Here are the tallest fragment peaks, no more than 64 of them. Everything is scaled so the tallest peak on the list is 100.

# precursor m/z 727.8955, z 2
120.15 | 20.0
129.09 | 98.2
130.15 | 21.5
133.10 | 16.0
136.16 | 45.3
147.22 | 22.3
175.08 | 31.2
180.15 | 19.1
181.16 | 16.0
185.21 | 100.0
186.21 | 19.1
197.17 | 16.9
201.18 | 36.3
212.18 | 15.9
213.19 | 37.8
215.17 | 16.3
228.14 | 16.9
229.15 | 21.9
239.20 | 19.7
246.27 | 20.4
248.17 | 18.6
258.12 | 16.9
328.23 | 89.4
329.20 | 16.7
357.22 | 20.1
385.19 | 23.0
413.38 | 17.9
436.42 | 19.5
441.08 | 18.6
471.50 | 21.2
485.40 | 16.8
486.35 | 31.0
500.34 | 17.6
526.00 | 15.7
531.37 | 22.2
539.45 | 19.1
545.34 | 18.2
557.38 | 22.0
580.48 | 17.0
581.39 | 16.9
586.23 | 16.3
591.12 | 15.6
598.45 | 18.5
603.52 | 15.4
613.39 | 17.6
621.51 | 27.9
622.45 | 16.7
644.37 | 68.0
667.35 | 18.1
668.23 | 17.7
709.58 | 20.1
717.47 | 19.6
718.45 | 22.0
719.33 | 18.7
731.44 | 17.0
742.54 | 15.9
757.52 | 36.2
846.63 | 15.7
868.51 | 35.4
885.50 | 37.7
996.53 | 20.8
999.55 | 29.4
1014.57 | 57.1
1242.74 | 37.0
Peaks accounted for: y(1) +K at 147.22; y(2) +T at 248.17; y(3) +H at 385.19; y(4) +T at 486.35; y(5) +A at 557.38; y(6) +S at 644.37; y(7) +I at 757.52; y(8) +Q at 885.50; y(9) +E at 1014.57; y(11) +DI at 1242.74; b(2) +LV at 213.19; b(3) +D at 328.23; y(1)-H2O at 129.09; y(8)-NH3 at 868.51; y(9)-H2O at 996.53; a(2) at 185.21; a(4) at 413.38
Putative peptide: LVDIEQISATHTK - confident
Chemical formula: C63H107N17O22
Calculated monoisotopic mass: 1453.7777 Da
Share of listed intensity explained: 45%
Cleavages seen: 11 of 12
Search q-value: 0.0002
From protein: DNA-directed RNA polymerase subunit alpha (rpoA, P57566)
Position in protein: 13-25
Neutral mass: 1453.776 Da

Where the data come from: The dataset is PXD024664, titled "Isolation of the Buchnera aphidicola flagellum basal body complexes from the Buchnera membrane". Sample: Buchnera aphidicola str. APS (Acyrthosiphon pisum). The sample: strain: APS (symbiont of Acyrthosiphon pisum); material: Buchnera cells isolated from pea aphids; host: Acyrthosiphon pisum line LSR1, 4th instar. enzyme=trypsin. Which instrument? Orbitrap Fusion. Fragments were measured at unit resolution, so match them within 0.5 m/z.